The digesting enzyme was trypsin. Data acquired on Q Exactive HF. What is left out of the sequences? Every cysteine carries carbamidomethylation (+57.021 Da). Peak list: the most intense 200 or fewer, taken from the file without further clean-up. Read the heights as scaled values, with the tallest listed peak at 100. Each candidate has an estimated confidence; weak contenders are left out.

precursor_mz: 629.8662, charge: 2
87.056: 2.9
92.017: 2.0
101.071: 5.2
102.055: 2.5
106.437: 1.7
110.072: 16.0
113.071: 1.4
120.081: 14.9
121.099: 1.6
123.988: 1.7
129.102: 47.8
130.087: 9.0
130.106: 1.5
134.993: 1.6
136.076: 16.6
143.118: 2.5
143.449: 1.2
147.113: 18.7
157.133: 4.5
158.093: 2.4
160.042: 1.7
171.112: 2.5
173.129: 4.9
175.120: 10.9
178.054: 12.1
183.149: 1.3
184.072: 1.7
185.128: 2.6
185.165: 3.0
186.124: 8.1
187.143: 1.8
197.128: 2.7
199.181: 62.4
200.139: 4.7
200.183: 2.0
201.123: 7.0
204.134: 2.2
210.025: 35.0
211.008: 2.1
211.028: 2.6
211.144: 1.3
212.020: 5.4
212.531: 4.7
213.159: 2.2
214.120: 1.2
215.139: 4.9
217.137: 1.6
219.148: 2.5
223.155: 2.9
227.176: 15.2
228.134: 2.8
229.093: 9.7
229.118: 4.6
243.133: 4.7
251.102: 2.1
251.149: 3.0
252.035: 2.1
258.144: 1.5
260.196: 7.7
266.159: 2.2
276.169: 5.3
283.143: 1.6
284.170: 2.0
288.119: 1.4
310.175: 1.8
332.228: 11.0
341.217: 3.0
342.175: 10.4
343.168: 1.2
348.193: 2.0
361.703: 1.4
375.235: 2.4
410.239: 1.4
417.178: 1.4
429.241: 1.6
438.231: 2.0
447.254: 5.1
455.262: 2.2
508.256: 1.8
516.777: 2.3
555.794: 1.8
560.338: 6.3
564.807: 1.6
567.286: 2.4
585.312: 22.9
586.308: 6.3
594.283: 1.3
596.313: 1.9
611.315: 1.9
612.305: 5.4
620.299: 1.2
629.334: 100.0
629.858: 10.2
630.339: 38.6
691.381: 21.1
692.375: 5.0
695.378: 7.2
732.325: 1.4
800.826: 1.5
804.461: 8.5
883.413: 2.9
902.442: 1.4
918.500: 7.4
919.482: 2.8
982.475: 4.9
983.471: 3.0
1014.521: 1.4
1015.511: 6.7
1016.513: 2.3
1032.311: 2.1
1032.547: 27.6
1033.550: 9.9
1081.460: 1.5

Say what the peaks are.
147.113 (y1 +K), 332.228 (y3 +GK), 447.254 (y4 +D), 560.338 (y5 +L), 691.381 (y6 +M), 804.461 (y7 +I), 918.500 (y8 +N), 1032.547 (y9 +N), 516.777 (y9 2+), 227.176 (b2 +LI), 341.217 (b3 +N), 455.262 (b4 +N), 129.102 (y1-H2O), 130.087 (y1-NH3), 429.241 (y4-H2O), 1015.511 (y9-NH3), 564.807 (y10-NH3 2+), 438.231 (b4-NH3), 199.181 (a2), 629.858 (parent 2+), 342.175 (INN internal), 417.178 (MLDG internal), 87.056 (imm N), 130.106 (y1-H2O M+1), 200.183 (a2 M+1), 1016.513 (y9-NH3 M+1), 1033.550 (y9 M+1)

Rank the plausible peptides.
LINNIMLDGKK - 0.99

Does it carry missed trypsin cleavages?
Uncut after K10; total 1.

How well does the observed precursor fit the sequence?
m/z calculated: 629.8630. Resulting error: +5.0 ppm.

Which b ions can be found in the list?
b2, b3 and b4.

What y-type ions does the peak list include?
y1, y3, y4, y5, y6, y7, y8 and y9.